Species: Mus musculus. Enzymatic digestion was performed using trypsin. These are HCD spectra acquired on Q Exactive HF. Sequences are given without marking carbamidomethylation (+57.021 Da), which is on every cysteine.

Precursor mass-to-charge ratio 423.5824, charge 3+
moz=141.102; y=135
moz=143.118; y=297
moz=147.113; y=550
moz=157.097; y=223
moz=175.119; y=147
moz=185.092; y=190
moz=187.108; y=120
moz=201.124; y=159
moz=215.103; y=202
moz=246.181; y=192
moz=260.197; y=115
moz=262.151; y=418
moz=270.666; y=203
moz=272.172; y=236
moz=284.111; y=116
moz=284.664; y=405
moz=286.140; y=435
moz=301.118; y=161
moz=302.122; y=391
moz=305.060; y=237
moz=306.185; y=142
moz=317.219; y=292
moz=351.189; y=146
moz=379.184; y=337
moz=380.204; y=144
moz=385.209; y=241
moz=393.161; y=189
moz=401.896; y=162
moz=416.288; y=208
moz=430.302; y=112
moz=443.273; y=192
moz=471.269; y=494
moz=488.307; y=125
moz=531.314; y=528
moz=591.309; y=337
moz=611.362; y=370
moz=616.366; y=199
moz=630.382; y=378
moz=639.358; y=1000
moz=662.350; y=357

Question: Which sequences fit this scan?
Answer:
1. AVRGSPAVDVAVK 0.99

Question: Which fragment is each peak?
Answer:
- 147.113: y1
- 246.181: y2
- 317.219: y3
- 416.288: y4
- 531.314: y5
- 630.382: y6
- 471.269: b5
- 284.664: b6(2+)
- 639.358: b7
- 143.118: a2
- 443.273: a5
- 611.362: a7
- 286.140: AVD internal
- 385.209: AVDV internal

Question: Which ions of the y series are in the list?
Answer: y1, y2, y3, y4, y5 and y6.

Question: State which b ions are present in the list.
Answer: b5, b6 and b7.

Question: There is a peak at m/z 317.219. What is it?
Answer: What appears at m/z 317.219 is y3, namely the last 3 residues (AVK), charge 1+.

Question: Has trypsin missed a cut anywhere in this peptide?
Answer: 1, located after R3.